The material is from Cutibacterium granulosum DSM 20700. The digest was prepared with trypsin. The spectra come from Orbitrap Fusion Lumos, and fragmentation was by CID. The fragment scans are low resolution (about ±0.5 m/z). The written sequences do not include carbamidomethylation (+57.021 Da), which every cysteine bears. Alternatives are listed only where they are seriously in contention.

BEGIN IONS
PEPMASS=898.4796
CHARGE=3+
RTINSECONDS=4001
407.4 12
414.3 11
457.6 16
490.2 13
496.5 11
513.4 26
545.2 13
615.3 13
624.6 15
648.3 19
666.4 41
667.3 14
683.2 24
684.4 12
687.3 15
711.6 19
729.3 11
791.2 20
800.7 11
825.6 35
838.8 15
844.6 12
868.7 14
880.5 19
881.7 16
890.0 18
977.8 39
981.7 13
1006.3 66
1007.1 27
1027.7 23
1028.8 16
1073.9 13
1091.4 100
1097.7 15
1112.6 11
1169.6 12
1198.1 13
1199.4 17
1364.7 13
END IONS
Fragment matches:
- 977.8: y18^2
- 1006.3: y19^2
- 1091.4: y21^2
- 1198.1: y23^2
- 414.3: b4
- 513.4: b5
- 1112.6: b12
- 1169.6: b13
- 666.4: b7-NH3
- 683.2: b7 or b15^2
- 667.3: b7-NH3 M+1
Top hit: TVVNVGIGGSDLGPVM(ox)AYEALKPYVK, probability 90%
Chemical formula: C122H197N29O37S
Mass error: +0.9 ppm
Share of listed intensity explained: 43%
Cleavages seen: 7 of 25
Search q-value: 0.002
Taxon: Cutibacterium granulosum
Measured neutral mass: 2692.417 Da
Order not shown by the fragments: T1-V3, G6-I7, G9-L12, P14-K26